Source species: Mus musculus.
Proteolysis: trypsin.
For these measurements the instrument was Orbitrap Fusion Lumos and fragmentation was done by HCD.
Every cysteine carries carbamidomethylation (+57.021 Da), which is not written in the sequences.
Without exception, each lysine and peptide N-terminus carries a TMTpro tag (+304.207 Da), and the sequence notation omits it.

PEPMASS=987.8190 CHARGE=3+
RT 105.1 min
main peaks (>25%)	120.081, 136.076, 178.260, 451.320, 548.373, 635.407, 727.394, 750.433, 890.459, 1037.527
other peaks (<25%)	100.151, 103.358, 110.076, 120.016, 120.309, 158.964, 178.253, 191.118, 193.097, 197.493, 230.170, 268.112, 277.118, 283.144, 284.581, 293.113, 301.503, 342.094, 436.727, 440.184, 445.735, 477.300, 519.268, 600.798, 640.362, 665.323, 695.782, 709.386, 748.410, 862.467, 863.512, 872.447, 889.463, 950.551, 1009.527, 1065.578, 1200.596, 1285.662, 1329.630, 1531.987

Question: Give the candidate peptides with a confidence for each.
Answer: TAYSYFYEAFEGYDSIDSPK (high, 99%)

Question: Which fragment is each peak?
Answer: immonium F 120.081 | immonium Y 136.076 | int FE 277.118 | int YE 293.113 | int FYE 440.184 | y1 451.320 | b2 477.300 | y2 548.373 | y3 635.407 | b3 640.362 | b4-H2O 709.386 | b4 727.394 | y4 750.433 | a5 862.467 | y5 863.512 | b5-H2O 872.447 | b5 890.459 | y6 950.551 | a6 1009.527 | b6 1037.527 | y7 1065.578 | b7 1200.596 | y9 1285.662 | b8 1329.630